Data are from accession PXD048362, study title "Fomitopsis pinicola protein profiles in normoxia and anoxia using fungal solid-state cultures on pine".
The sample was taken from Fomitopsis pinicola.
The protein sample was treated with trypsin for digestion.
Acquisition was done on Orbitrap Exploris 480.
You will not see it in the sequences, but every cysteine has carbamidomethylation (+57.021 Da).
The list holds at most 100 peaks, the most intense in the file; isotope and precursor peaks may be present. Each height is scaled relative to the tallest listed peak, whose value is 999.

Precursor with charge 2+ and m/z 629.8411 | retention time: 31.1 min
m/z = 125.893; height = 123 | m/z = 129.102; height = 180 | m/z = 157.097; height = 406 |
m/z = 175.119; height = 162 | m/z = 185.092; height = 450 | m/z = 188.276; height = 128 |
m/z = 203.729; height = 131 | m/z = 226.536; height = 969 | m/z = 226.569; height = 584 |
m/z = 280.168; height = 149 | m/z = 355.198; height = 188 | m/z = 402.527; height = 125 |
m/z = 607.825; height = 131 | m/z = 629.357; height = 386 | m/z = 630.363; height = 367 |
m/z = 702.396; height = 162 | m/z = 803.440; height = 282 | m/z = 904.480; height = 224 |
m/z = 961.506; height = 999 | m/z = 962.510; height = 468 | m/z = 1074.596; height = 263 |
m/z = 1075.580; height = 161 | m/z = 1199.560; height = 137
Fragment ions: a2 = 157.097; y1 = 175.119; b2 = 185.092; b3-H2O = 280.168; b4 = 355.198; y7 = 702.396; y8 = 803.440; y9 = 904.480; y10 = 961.506; y10 isotope = 962.510; y11 = 1074.596
Rank 1: SPLGTTAAQVASR
Chance of being right: 99%
Runners-up: none in contention
Modified residues: none
Theoretical neutral mass: 1257.6677 Da
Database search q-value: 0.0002
Neutral mass: 1257.668 Da
Residues whose order the peaks leave open: S1-P2, A7-S12